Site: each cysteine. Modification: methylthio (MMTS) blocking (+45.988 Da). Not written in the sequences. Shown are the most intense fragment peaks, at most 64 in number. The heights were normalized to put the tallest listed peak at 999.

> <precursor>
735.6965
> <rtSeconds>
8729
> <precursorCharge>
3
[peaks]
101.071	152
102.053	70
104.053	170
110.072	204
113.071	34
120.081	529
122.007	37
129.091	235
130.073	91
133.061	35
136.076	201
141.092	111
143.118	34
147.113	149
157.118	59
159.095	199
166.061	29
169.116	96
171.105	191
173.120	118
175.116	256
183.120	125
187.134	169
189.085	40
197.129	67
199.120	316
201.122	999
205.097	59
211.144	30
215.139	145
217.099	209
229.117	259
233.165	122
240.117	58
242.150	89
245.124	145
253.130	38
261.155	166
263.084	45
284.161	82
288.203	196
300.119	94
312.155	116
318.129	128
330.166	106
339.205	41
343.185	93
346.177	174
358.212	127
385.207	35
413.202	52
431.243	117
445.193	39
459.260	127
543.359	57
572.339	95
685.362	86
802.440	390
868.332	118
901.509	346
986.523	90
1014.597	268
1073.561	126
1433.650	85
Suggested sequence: DLTDTLIDNMSSLTSHSINK, 90%
Formula: C91H153N25O36S
Theoretical neutral mass: 2204.0631 Da
Error: +2.1 ppm
Bonds covered: 9 of 19
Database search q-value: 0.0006
Identified fragments:
147.113: y1
261.155: y2
685.362: y6
343.185: y6++
986.523: y9
1073.561: y10
1433.650: y13
229.117: b2
330.166: b3
445.193: b4
312.155: b3-H2O
201.122: a2
300.119: internal TDT-H2O
318.129: internal TDT
104.053: Imm-M
110.072: Imm-H

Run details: The specimen is from Gallus gallus. Sample conditions: strain: specific-pathogen-free White Leghorn; material: spleen; time: 4 days post-infection. enzyme=trypsin. For these measurements the instrument was Q Exactive.